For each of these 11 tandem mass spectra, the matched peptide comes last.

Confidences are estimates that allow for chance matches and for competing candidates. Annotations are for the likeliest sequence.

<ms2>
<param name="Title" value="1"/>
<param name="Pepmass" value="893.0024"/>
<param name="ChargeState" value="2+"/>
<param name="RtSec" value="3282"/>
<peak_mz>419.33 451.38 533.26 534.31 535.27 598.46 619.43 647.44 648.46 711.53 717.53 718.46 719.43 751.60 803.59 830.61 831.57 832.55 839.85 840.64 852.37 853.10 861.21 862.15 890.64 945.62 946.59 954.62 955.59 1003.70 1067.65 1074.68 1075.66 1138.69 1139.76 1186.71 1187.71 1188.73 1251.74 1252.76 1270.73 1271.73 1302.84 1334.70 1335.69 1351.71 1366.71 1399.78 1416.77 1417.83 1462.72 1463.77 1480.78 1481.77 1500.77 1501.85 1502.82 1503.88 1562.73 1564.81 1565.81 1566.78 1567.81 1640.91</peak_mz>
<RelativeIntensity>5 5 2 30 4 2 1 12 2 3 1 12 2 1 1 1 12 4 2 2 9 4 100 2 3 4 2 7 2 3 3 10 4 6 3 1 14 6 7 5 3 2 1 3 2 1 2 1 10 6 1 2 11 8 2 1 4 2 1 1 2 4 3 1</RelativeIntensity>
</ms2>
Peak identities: 451.38 y1 | 598.46 y2 | 711.53 y3 | 954.62 y5 | 1067.65 y6 | 1138.69 y7 | 1251.74 y8 | 1366.71 y9 | 419.33 b1 | 534.31 b2 | 647.44 b3 | 718.46 b4 | 831.57 b5 | 945.62 b6 | 1074.68 b7 | 1187.71 b8 | 1334.70 b9 | 619.43 a3 | 535.27 b2 iso1 | 648.46 b3 iso1 | 719.43 b4 iso1 | 832.55 b5 iso1 | 946.59 b6 iso1 | 955.59 y5 iso1 | 1075.66 b7 iso1 | 1139.76 y7 iso1 | 1188.73 b8 iso1 | 1252.76 y8 iso1 | 1335.69 b9 iso1
Best candidate: (itraq8)-NDIAINELM(ox)K(itraq8)
Chance of being right: 99%
Theoretical neutral mass: 1783.9963 Da
Error: -3.4 ppm
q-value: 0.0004
From protein: Proteasome 26S subunit, non-ATPase 7 (Psmd7, D4AEH3)

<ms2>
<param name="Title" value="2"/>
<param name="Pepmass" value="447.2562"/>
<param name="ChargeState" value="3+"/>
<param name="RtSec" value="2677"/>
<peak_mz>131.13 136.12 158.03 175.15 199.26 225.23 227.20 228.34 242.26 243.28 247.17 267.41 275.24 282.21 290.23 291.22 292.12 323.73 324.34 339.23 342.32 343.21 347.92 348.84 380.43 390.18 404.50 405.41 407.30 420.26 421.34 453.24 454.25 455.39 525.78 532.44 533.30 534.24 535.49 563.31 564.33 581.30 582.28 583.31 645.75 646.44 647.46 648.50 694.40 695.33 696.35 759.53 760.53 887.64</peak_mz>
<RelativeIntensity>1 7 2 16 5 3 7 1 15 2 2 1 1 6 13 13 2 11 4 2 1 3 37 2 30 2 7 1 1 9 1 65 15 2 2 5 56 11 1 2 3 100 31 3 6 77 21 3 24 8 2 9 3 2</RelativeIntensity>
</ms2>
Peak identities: 175.15 y1 | 290.23 y2 | 453.24 y3 | 227.20 y3++ | 581.30 y4 | 291.22 y4++ | 694.40 y5 | 347.92 y5++ | 404.50 y6++ | 420.26 b1 | 533.30 b2 | 646.44 b3 | 323.73 b3++ | 759.53 b4 | 380.43 b4++ | 887.64 b5 | 158.03 y1-NH3 | 563.31 y4-H2O | 564.33 y4-NH3 | 282.21 y4-H2O++ | 136.12 immonium Y | 421.34 b1 iso1 | 454.25 y3 iso1 | 534.24 b2 iso1 | 582.28 y4 iso1 | 647.46 b3 iso1 | 695.33 y5 iso1 | 760.53 b4 iso1
Best candidate: (itraq8)-DILIQYDR
Chance of being right: 99%
Theoretical neutral mass: 1338.7450 Da
Error: +1.3 ppm
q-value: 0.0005

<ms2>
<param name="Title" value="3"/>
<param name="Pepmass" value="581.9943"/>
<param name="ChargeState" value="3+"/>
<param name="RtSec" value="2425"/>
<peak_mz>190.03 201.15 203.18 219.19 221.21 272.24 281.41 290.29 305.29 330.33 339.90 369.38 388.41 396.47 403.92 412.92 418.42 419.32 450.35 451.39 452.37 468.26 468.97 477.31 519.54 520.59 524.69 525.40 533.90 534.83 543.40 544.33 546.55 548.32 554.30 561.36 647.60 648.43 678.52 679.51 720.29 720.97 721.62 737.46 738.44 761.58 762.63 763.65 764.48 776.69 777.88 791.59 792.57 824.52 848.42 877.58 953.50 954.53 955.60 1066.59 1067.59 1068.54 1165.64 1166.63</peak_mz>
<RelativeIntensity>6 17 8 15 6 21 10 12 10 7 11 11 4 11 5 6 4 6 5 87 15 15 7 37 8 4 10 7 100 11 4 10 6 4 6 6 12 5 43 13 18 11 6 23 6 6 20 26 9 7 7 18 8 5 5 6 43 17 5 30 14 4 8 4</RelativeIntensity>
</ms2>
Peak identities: 451.39 y1 | 290.29 y2++ | 678.52 y3 | 339.90 y3++ | 791.59 y4 | 396.47 y4++ | 418.42 b1 | 648.43 b3 | 953.50 b6 | 477.31 b6++ | 1066.59 b7 | 533.90 b7++ | 1165.64 b8 | 647.60 b9++ | 561.36 y2-H2O | 848.42 b5-H2O | 468.26 b6-H2O++ | 452.37 y1 iso1 | 679.51 y3 iso1 | 792.57 y4 iso1 | 954.53 b6 iso1 | 1067.59 b7 iso1 | 1166.63 b8 iso1
Best candidate: (itraq8)-LDDMSSIVQK(itraq8)
Chance of being right: 98%
Theoretical neutral mass: 1742.9698 Da
Error: -5.0 ppm
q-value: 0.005

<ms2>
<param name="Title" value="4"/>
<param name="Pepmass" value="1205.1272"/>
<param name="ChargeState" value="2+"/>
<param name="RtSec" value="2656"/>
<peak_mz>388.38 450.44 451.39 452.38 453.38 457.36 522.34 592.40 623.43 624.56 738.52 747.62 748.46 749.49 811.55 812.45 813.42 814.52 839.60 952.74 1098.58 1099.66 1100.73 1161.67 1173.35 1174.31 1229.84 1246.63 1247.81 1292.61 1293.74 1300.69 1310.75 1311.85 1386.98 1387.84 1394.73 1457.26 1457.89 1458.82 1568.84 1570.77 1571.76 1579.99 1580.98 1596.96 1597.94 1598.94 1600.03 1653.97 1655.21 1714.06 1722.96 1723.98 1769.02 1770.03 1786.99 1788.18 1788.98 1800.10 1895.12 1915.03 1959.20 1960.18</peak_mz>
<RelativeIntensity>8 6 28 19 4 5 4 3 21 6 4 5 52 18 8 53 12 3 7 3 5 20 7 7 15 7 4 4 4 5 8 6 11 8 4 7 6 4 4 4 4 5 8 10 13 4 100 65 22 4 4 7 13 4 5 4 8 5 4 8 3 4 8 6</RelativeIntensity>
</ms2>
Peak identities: 451.39 y1 | 623.43 y3 | 738.52 y4 | 839.60 y5 | 952.74 y6 | 1099.66 y7 | 1386.98 y10 | 1597.94 y12 | 1800.10 y14 | 452.38 b1 | 812.45 b5 | 1310.75 b10 | 1457.89 b11 | 1570.77 b12 | 1786.99 b14 | 1959.20 b16 | 1579.99 y12-H2O | 1580.98 y12-NH3 | 592.40 b3-H2O | 1292.61 b10-H2O | 1293.74 b10-NH3 | 1653.97 b13-H2O | 1769.02 b14-H2O | 453.38 b1 iso1 | 624.56 y3 iso1 | 813.42 b5 iso1 | 1100.73 y7 iso1 | 1311.85 b10 iso1 | 1458.82 b11 iso1 | 1598.94 y12 iso1 | 1788.18 b14 iso1 | 1960.18 b16 iso1
Best candidate: (itraq8)-M(ox)SASDPNSSIFLTDTAK(itraq8)
Chance of being right: 99%
Theoretical neutral mass: 2408.2355 Da
Error: +1.8 ppm
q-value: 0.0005
From protein: Tryptophan--tRNA ligase, cytoplasmic (Wars1, Q6P7B0)

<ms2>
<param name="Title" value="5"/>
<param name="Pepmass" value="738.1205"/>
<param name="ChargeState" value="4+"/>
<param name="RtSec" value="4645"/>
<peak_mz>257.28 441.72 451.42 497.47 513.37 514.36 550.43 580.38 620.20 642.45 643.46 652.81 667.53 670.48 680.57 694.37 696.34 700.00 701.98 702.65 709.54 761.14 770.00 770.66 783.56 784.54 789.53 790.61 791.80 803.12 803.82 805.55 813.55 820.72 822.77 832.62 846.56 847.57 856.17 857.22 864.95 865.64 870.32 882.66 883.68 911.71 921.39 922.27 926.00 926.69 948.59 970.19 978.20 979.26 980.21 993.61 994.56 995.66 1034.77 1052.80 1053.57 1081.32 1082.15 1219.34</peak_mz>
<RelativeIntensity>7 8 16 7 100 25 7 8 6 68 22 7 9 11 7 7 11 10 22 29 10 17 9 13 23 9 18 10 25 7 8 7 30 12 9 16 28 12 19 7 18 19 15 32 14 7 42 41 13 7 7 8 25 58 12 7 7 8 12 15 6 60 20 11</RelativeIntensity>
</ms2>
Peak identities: 513.37 y4 | 257.28 y4++ | 642.45 y5 | 789.53 y6 | 846.56 y7 | 993.61 y8 | 497.47 y8++ | 820.72 y13++ | 978.20 y16++ | 1034.77 y17++ | 761.14 y19+++ | 670.48 b3 | 783.56 b4 | 882.66 b5 | 995.66 b6 | 791.80 b11++ | 864.95 b12++ | 921.39 b13++ | 979.26 b14++ | 1052.80 b15++ | 1081.32 b16++ | 1219.34 b18++ | 911.71 y15-H2O++ | 970.19 b14-H2O++ | 856.17 y14++ or b12-H2O++ | 514.36 y4 iso1 | 643.46 y5 iso1 | 784.54 b4 iso1 | 790.61 y6 iso1 | 847.57 y7 iso1 | 883.68 b5 iso1
Best candidate: (itraq8)-TTYLVLDEADRM(ox)LDM(ox)GFEPQIR
Chance of being right: 99%
Theoretical neutral mass: 2948.4566 Da
Error: -1.3 ppm
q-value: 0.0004
From protein: Probable ATP-dependent RNA helicase DDX5 (Ddx5, A0A8I6G4Y3)

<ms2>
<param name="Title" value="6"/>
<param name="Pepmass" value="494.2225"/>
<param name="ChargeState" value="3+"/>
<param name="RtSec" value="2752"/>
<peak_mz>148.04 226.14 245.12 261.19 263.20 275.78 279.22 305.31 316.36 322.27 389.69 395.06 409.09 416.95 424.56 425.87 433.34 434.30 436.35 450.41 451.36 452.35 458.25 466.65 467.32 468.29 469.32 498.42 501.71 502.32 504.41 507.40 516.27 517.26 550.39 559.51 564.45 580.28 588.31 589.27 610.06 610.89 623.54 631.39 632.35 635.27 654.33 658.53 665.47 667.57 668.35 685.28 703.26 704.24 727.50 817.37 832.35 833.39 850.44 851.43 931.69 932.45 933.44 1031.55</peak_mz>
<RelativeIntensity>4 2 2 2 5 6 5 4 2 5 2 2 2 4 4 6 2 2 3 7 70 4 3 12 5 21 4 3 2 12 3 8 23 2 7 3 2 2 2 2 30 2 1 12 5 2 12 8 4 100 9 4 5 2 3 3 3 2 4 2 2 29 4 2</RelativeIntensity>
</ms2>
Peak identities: 148.04 y1 | 263.20 y2 | 703.26 y6 | 850.44 y7 | 425.87 y7++ | 507.40 y8++ | 468.29 b1 | 631.39 b2 | 559.51 b6++ | 610.06 b7++ | 667.57 b8++ | 245.12 y2-H2O | 658.53 b8-H2O++ | 469.32 b1 iso1 | 632.35 b2 iso1 | 704.24 y6 iso1 | 851.43 y7 iso1
Best candidate: (itraq8)-YYFSHDTDE
Chance of being right: 99%
Theoretical neutral mass: 1479.6461 Da
Error: -0.3 ppm
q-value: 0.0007
From protein: Ubiquitin-like modifier activating enzyme 6 (Uba6, A0ABK0LTY5)

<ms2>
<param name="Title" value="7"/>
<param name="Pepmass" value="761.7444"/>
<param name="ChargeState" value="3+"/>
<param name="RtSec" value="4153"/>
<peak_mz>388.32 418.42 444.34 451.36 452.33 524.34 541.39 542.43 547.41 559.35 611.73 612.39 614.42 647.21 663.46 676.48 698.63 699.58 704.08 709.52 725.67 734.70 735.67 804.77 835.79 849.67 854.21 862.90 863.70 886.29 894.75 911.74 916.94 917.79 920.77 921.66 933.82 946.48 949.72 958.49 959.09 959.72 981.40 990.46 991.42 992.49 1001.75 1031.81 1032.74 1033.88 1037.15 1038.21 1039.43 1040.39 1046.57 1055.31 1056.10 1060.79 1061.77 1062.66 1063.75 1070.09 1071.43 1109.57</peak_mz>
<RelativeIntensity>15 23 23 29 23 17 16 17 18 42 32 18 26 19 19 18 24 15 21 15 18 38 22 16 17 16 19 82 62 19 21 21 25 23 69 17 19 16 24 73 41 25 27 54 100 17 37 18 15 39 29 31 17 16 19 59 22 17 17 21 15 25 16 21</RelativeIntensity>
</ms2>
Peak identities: 444.34 y3 | 559.35 y4 | 647.21 y10++ | 933.82 y15++ | 418.42 b1 | 547.41 b2 | 676.48 b3 | 991.42 b6 | 862.90 b12++ | 920.77 b13++ | 1055.31 b15++ | 992.49 b6 iso1
Best candidate: (itraq8)-IEESIDRVYSLDDIRR
Chance of being right: 99%
Theoretical neutral mass: 2282.2173 Da
Error: -2.6 ppm
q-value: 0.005
From protein: DNA replication licensing factor MCM6 (Mcm6, Q62724)

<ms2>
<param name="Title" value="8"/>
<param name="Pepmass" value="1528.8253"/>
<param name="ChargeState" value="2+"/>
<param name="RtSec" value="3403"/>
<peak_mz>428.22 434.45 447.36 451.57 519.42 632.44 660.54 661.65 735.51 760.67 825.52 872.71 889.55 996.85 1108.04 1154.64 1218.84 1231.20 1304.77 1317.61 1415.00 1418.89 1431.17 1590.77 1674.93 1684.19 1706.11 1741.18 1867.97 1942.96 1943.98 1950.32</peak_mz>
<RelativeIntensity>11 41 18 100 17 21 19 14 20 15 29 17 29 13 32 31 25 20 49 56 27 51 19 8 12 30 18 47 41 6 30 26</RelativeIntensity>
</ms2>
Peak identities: 451.57 y1 | 1108.04 y7 | 1741.18 y13 | 1942.96 y15 | 434.45 b1 | 660.54 b3 | 872.71 b5 | 1431.17 b10 | 1684.19 b13 | 1950.32 b15 | 1218.84 y8-H2O | 519.42 a2 | 632.44 a3
Best candidate: (itraq8)-ELLVIELSDNPGVHEPGEPEFK(itraq8)
Chance of being right: 90%
Theoretical neutral mass: 3055.6327 Da
Error: +1.1 ppm
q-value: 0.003
From protein: Carboxypeptidase E (Cpe, P15087)

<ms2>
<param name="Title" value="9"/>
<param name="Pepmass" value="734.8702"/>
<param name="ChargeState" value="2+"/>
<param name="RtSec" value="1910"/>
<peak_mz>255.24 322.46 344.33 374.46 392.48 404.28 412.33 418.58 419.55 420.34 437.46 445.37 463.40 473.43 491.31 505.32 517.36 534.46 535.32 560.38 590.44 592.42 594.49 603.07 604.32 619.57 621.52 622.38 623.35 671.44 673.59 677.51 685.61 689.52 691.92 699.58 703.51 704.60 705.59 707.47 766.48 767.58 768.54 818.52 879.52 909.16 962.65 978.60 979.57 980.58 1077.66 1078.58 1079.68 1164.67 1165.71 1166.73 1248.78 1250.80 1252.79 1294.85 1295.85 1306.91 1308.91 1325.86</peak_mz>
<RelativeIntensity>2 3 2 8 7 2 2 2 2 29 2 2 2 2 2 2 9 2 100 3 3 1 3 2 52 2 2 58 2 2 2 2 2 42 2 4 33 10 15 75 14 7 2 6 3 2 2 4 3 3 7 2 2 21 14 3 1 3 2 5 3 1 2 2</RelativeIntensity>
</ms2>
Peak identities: 590.44 y5 | 703.51 y6 | 818.52 y7 | 978.60 y8 | 1077.66 y9 | 392.48 b1 | 766.48 b4 | 879.52 b5 | 1294.85 b9 | 685.61 y6-H2O | 473.43 b2-H2O | 962.65 b6-H2O | 463.40 a2 | 704.60 y6 iso1 | 767.58 b4 iso1 | 979.57 y8 iso1 | 1078.58 y9 iso1 | 1295.85 b9 iso1
Best candidate: (itraq8)-SVC(cam)DLTQADR
Chance of being right: 90%
Theoretical neutral mass: 1467.7294 Da
Error: -2.4 ppm
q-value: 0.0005
From protein: Small nuclear ribonucleoprotein U11/U12 subunit 48 (Snrnp48, A0A8I6A3E2)

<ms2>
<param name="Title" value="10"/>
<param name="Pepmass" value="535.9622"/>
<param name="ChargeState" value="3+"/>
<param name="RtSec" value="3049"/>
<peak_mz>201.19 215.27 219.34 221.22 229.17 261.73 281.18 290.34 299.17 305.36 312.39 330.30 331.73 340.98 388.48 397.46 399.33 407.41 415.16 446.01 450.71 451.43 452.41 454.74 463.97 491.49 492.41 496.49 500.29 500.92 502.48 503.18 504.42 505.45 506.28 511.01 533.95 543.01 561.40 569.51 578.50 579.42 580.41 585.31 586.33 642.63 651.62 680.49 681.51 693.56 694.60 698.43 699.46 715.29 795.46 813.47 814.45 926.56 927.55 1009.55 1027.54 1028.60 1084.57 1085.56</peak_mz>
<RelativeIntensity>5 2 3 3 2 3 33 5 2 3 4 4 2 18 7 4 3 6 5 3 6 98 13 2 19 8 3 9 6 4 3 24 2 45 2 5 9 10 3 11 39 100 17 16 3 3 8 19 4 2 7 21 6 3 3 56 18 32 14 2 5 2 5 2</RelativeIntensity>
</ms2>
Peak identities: 451.43 y1 | 261.73 y2++ | 579.42 y3 | 290.34 y3++ | 680.49 y4 | 399.33 b3 | 585.31 b5 | 698.43 b6 | 813.47 b7 | 407.41 b7++ | 926.56 b8 | 463.97 b8++ | 1027.54 b9 | 1084.57 b10 | 543.01 b10++ | 578.50 b11++ | 561.40 y3-H2O | 795.46 b7-H2O | 1009.55 b9-H2O | 533.95 b10-H2O++ | 569.51 b11-H2O++ | 215.27 a2 | 340.98 y4++ or b6-H2O++ | 505.45 b9-H2O++ or y2-NH3 | 452.41 y1 iso1 | 580.41 y3 iso1 | 586.33 b5 iso1 | 681.51 y4 iso1 | 699.46 b6 iso1 | 814.45 b7 iso1 | 927.55 b8 iso1 | 1028.60 b9 iso1 | 1085.56 b10 iso1
Best candidate: (ac)-AERGELDLTGAK(itraq8)
Chance of being right: 99%
Theoretical neutral mass: 1604.8677 Da
Error: -1.8 ppm
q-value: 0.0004
From protein: General transcription factor IIF subunit 2 (Gtf2f2, Q01750)

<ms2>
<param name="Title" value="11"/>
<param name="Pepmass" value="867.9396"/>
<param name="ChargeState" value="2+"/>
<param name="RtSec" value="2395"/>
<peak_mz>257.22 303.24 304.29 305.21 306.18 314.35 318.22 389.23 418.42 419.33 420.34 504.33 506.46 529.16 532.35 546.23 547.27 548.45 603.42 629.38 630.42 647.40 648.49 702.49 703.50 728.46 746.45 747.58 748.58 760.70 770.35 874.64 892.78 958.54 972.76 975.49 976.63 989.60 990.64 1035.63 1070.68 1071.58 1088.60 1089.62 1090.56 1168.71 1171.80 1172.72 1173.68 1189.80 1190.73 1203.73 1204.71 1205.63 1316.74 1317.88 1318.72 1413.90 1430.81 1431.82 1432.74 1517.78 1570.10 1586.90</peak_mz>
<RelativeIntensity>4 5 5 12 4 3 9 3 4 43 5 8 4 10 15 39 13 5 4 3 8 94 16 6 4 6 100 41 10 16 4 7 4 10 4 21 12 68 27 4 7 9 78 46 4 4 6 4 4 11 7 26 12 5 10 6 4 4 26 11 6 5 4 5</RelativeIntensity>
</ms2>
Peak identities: 546.23 y4 | 746.45 y6 | 975.49 y8 | 1088.60 y9 | 1203.73 y10 | 1316.74 y11 | 419.33 b1 | 532.35 b2 | 760.70 b4 | 874.64 b5 | 989.60 b6 | 1189.80 b8 | 318.22 y2-NH3 | 728.46 y6-H2O | 958.54 y8-NH3 | 630.42 b3-NH3 | 1070.68 b7-H2O | 1171.80 b8-H2O | 504.33 a2 | 647.40 y5 or b3 | 1071.58 y9-NH3 or b7-NH3 | 420.34 b1 iso1 | 547.27 y4 iso1 | 747.58 y6 iso1 | 976.63 y8 iso1 | 990.64 b6 iso1 | 1089.62 y9 iso1 | 1190.73 b8 iso1 | 1204.71 y10 iso1 | 1317.88 y11 iso1
Best candidate: (itraq8)-NIDINDVTPNC(cam)R
Chance of being right: 99%
Theoretical neutral mass: 1733.8673 Da
Error: -1.5 ppm
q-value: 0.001
From protein: 26S proteasome regulatory subunit 8 (Psmc5, P62198)

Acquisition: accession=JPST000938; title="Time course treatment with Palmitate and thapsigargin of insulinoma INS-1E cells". Taxon: Rattus rattus. Proteins were proteolysed with trypsin. Recorded with CID fragmentation (instrument: LTQ Orbitrap Velos). The fragment scans are low resolution (about ±0.5 m/z).